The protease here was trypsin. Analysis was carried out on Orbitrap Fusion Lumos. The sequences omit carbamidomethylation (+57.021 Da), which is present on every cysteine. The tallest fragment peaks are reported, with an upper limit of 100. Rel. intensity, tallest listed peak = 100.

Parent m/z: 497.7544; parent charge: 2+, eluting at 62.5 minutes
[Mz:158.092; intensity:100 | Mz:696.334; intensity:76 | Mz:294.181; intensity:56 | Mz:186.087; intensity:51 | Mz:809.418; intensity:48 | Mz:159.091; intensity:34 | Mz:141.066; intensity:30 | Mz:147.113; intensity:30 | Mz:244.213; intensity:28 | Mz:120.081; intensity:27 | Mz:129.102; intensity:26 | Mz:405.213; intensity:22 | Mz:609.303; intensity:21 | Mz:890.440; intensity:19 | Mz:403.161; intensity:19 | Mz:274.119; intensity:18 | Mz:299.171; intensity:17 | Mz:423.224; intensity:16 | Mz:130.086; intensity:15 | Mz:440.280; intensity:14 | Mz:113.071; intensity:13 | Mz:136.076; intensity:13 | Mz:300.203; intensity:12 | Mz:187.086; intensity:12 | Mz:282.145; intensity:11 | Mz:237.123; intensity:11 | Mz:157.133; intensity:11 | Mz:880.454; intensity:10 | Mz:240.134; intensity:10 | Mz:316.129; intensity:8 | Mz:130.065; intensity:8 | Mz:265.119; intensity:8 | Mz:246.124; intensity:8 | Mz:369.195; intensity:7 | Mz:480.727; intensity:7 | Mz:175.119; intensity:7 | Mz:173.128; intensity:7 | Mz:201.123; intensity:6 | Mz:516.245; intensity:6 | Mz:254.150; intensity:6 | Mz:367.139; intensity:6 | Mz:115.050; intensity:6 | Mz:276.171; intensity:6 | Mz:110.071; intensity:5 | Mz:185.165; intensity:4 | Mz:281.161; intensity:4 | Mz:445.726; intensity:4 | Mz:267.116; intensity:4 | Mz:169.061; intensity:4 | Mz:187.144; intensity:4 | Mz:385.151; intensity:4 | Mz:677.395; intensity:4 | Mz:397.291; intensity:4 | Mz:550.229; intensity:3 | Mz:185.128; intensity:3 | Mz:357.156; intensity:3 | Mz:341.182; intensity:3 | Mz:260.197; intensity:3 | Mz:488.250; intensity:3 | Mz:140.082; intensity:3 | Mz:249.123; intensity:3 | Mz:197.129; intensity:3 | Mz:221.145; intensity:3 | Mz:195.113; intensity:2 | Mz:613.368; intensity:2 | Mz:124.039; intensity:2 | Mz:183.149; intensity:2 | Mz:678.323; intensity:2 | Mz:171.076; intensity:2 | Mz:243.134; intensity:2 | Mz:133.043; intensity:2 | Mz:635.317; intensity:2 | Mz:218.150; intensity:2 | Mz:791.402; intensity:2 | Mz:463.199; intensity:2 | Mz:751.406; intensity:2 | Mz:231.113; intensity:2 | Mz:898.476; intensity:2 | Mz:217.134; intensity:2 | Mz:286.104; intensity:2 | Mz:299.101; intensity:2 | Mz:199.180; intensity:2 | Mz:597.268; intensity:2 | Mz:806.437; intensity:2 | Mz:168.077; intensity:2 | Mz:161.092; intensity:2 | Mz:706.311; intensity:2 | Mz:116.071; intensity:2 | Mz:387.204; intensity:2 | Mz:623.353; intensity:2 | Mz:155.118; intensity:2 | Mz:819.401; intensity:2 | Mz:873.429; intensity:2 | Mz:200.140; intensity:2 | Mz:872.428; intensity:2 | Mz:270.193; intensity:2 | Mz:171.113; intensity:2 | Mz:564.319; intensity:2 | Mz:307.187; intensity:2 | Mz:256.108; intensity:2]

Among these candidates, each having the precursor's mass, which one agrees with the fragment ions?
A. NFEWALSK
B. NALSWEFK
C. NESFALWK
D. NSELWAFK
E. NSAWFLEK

B

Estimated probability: 0.99
Peaks accounted for: 120.081 imm. F, 129.102 y1-H2O, 130.086 y1-NH3, 147.113 y1, 157.133 internal-AL-CO, 158.092 a2, 159.091 imm. W, 168.077 b2-H2O, 169.061 b2-NH3, 173.128 internal-LS-CO, 185.128 internal-AL, 186.087 b2, 201.123 internal-LS, 246.124 internal-SW-CO, 256.108 internal-SW-H2O, 274.119 internal-SW, 276.171 y2-H2O, 281.161 b3-H2O, 282.145 b3-NH3, 294.181 y2, 299.171 b3, 316.129 internal-WE, 369.195 internal-LSW-H2O, 385.151 internal-SWE-H2O, 387.204 internal-LSW, 403.161 internal-SWE, 405.213 y6++, 423.224 y3, 463.199 internal-WEF, 516.245 internal-LSWE, 550.229 internal-SWEF, 609.303 y4, 678.323 y5-H2O, 696.334 y5, 791.402 y6-H2O, 809.418 y6, 880.454 y7